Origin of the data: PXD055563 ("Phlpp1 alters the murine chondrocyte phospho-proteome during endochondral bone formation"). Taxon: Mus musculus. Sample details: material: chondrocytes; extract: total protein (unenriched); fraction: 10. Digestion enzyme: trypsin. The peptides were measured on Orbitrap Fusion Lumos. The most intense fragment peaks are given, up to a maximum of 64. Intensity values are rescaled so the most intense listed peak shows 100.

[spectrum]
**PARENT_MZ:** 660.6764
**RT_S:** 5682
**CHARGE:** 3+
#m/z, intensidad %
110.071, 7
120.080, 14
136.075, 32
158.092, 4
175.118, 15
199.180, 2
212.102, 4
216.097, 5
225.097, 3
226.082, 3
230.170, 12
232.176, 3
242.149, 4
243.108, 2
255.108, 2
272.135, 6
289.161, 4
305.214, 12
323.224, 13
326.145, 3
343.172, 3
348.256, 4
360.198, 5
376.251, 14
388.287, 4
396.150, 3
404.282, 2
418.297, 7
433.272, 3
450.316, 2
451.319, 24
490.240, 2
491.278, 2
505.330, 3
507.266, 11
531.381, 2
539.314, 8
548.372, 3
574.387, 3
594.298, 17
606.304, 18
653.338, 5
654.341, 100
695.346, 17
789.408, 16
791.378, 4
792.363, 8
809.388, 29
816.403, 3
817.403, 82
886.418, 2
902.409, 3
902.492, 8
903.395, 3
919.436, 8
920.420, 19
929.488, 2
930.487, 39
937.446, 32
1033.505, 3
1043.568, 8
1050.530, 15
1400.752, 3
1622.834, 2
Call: [+304.2071]-AYDYLIQNTSFANR, probability 0.99
PTMs: a TMTpro tag on the N-terminus
Monoisotopic mass: 1979.0073 Da
Share of listed intensity explained: 78%
Source protein: Tripeptidyl-peptidase 2 (Tpp2, Q64514)
Position in protein: 507-520
Stretches of unproven order: none
Peak annotations: 120.080 -> imm F; 136.075 -> imm Y; 158.092 -> y_1-NH3; 175.118 -> y_1; 216.097 -> internal-NT; 242.149 -> internal-IQ; 243.108 -> internal-QN; 272.135 -> y_2-NH3; 289.161 -> y_2; 305.214 -> whole tag; 343.172 -> y_3-NH3; 348.256 -> a_1; 360.198 -> y_3; 376.251 -> b_1; 490.240 -> y_4-NH3; 507.266 -> y_4; 539.314 -> b_2; 594.298 -> y_5; 654.341 -> b_3; 695.346 -> y_6; 789.408 -> a_4; 791.378 -> y_7-H2O; 792.363 -> y_7-NH3; 809.388 -> y_7; 817.403 -> b_4; 902.492 -> a_5; 919.436 -> y_8-H2O; 920.420 -> y_8-NH3; 930.487 -> b_5; 937.446 -> y_8; 1033.505 -> y_9-NH3; 1043.568 -> b_6; 1050.530 -> y_9